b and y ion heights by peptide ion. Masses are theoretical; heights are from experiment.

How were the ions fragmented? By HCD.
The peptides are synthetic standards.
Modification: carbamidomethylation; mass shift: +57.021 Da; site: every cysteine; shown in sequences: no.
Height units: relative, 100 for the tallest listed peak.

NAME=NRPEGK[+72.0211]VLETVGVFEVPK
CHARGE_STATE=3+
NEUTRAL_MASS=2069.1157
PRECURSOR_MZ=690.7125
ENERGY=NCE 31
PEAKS
147.113; 27% = y1
244.166; 96% = y2
271.151; 23% = b2
310.176; 2% = y5++
343.234; 21% = y3
377.696; 49% = b6++
427.230; 49% = b7++
437.755; 3% = y8++
472.277; 15% = y4
483.772; 18% = b8++
497.247; 11% = b4
548.293; 14% = b9++
554.268; 7% = b5
598.817; 15% = b10++
619.345; 29% = y5
648.351; 10% = b11++
676.862; 7% = b12++
718.413; 10% = y6
726.396; 10% = b13++
754.384; 60% = b6
775.435; 89% = y7
853.453; 100% = b7
874.503; 24% = y8
966.537; 23% = b8
975.551; 20% = y9
1095.579; 18% = b9
1104.594; 19% = y10
1196.627; 6% = b10
1217.678; 8% = y11
1295.695; 1% = b11
1316.746; 1% = y12
1352.717; 2% = b12
1451.785; 1% = b13
1598.854; 1% = b14

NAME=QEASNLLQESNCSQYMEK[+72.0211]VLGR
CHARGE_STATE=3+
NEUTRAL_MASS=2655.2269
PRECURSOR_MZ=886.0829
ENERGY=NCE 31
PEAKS
175.119; 41% = y1
232.140; 100% = y2
258.108; 26% = b2
329.146; 18% = b3
345.224; 75% = y3
387.229; 8% = y6++
416.178; 5% = b4
444.293; 46% = y4
452.750; 1% = y7++
530.221; 11% = b5
643.305; 29% = b6
644.409; 28% = y5
756.389; 24% = b7
773.452; 63% = y6
778.863; 3% = y12++
884.447; 8% = b8
904.492; 57% = y7
1013.490; 4% = b9
1067.555; 68% = y8
1195.614; 22% = y9
1213.054; 4% = b20++
1214.565; 11% = b11
1282.646; 52% = y10
1461.627; 12% = b13

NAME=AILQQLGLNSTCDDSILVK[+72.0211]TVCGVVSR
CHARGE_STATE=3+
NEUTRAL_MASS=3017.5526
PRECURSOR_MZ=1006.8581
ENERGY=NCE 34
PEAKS
175.119; 77% = y1
185.128; 46% = b2
262.151; 86% = y2
298.213; 34% = b3
361.219; 97% = y3
426.271; 41% = b4
460.288; 14% = y4
517.309; 100% = y5
554.330; 60% = b5
667.414; 59% = b6
724.435; 32% = b7
837.519; 45% = b8
951.562; 33% = b9

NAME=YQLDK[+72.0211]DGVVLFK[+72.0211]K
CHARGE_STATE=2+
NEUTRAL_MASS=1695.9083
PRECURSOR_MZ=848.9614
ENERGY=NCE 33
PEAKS
147.113; 28% = y1
292.129; 100% = b2
347.229; 44% = y2
405.213; 9% = b3
494.297; 48% = y3
520.240; 6% = b4
607.381; 45% = y4
706.450; 28% = y5
805.518; 4% = y6
862.540; 32% = y7
892.405; 4% = b7
977.567; 24% = y8
991.473; 6% = b8
1090.542; 9% = b9
1177.683; 15% = y9
1292.710; 30% = y10
1405.794; 31% = y11

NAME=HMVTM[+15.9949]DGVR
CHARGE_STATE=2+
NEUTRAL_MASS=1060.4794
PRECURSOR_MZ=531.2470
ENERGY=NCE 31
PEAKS
175.119; 63% = y1
235.115; 3% = b4++
269.107; 100% = b2
274.187; 2% = y2
331.209; 50% = y3
347.663; 1% = y6++
366.146; 2% = b6++
368.175; 17% = b3
394.657; 1% = b7++
397.197; 2% = y7++
446.236; 2% = y4
462.717; 2% = y8++
593.271; 1% = y5
616.258; 2% = b5
694.319; 35% = y6
731.285; 7% = b6
788.307; 1% = b7
793.387; 51% = y7
887.375; 1% = b8
924.428; 31% = y8

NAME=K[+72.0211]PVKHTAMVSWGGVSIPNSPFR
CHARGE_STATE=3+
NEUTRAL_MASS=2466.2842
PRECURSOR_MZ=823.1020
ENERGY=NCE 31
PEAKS
175.119; 100% = y1
298.176; 11% = b2
322.187; 33% = y2
331.703; 4% = b5++
382.227; 9% = b6++
397.245; 4% = b3
415.730; 2% = y7++
417.745; 11% = b7++
419.240; 1% = y3
506.272; 2% = y4
532.800; 10% = b9++
576.316; 2% = b10++
697.866; 15% = b12++
702.357; 1% = y13++
717.368; 79% = y6
726.377; 11% = b13++
751.891; 3% = y14++
763.446; 3% = b6
775.911; 8% = b14++
817.411; 16% = y15++
830.452; 22% = y7
834.483; 3% = b7
903.454; 5% = y17++
917.484; 55% = y8
965.524; 1% = b8
981.517; 2% = b18++
1064.592; 7% = b9
1073.559; 27% = b20++
1073.574; 27% = y10
1085.565; 5% = y20++
1130.595; 32% = y11
1151.624; 14% = b10
1316.675; 10% = y12
1337.703; 4% = b11
1403.707; 8% = y13
1451.746; 6% = b13

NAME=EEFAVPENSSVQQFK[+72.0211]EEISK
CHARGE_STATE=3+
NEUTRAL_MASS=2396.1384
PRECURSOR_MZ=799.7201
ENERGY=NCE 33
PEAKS
147.113; 59% = y1
234.145; 84% = y2
259.092; 100% = b2
347.229; 31% = y3
406.161; 69% = b3
476.271; 38% = y4
477.198; 72% = b4
576.266; 31% = b5
605.314; 69% = y5
805.430; 69% = y6
911.447; 43% = y15++
916.405; 10% = b8
952.499; 71% = y7
1080.557; 65% = y8
1208.616; 91% = y9
1307.684; 23% = y10
1394.716; 22% = y11
1481.748; 18% = y12

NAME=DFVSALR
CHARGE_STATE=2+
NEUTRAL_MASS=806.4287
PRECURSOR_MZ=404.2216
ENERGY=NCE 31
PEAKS
175.119; 18% = y1
223.640; 1% = y4++
263.103; 41% = b2
273.174; 1% = y5++
288.203; 5% = y2
359.240; 13% = y3
362.171; 3% = b3
446.272; 100% = y4
449.203; 1% = b4
545.341; 99% = y5
633.324; 1% = b6
692.409; 1% = y6

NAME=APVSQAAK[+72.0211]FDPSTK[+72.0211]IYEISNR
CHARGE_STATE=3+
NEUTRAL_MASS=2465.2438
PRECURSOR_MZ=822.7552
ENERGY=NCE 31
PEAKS
169.097; 12% = b2
175.119; 36% = y1
289.162; 18% = y2
355.198; 4% = b4
376.194; 44% = y3
391.196; 6% = y6++
413.227; 9% = b8++
447.738; 2% = y7++
483.256; 11% = b5
489.278; 36% = y4
547.796; 5% = y8++
554.293; 24% = b6
598.320; 5% = y9++
618.321; 25% = y5
625.330; 19% = b7
690.362; 18% = y11++
781.384; 100% = y6
786.899; 1% = b14++
821.410; 1% = y13++
825.446; 19% = b8
894.468; 62% = y7
972.515; 14% = b9
992.505; 1% = y16++
1056.534; 2% = y17++
1087.542; 28% = b10
1089.552; 6% = b19++
1094.584; 24% = y8
1184.595; 2% = b11
1195.632; 14% = y9
1271.627; 9% = b12
1282.664; 3% = y10
1372.674; 9% = b13
1379.717; 9% = y11
1494.743; 2% = y12
1572.790; 1% = b14